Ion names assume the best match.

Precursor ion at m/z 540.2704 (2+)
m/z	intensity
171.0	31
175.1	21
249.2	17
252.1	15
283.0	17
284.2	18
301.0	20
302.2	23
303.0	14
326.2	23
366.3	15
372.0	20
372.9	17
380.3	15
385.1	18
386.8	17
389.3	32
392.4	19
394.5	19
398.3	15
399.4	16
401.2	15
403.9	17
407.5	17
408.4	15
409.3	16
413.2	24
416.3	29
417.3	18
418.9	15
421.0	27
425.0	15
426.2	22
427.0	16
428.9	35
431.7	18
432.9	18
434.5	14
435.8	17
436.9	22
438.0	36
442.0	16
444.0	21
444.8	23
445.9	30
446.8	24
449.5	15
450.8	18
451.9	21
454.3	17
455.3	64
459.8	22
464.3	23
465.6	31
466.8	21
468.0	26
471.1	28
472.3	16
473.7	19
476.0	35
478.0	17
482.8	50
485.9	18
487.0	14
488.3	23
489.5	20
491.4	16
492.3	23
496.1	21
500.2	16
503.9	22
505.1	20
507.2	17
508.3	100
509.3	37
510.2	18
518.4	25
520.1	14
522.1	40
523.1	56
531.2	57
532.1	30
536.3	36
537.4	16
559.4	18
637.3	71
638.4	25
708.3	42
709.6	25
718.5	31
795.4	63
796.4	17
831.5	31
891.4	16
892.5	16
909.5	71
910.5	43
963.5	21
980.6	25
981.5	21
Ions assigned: 536.3 [y6]; 637.3 [y7]; 708.3 [y8]; 795.4 [y9]; 398.3 [y9++]; 909.5 [y10]; 455.3 [y10++]; 980.6 [y11]; 171.0 [b2]; 891.4 [y10-H2O]; 426.2 [b5-NH3]; 531.2 [parent-H2O++]; 537.4 [y6 M+1]; 638.4 [y7 M+1]; 796.4 [y9 M+1]; 910.5 [y10 M+1]
Potential peptides: {"VANSATSGTSGK": "confident"}
Modified residues: none; Formula: C42H74N14O19; Theoretical neutral mass: 1078.5255 Da; Precursor error: +0.7 ppm; Share of listed intensity explained: 24%; Cleavages seen: 6 of 11; Termini: one end was not made by the enzyme; Residues the ladder does not order: S7-K12

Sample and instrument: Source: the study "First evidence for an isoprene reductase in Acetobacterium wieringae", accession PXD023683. Conditions of this sample: organism: enrichment culture (Acetobacterium wieringae and Comamonas sp.); material: cells; medium: H2/bicarbonate minimal medium; treatment: isoprene; time: 10 days. Enzyme: trypsin. These are HCD spectra acquired on Orbitrap Fusion Lumos. Fragments were measured at unit resolution, so match them within 0.5 m/z.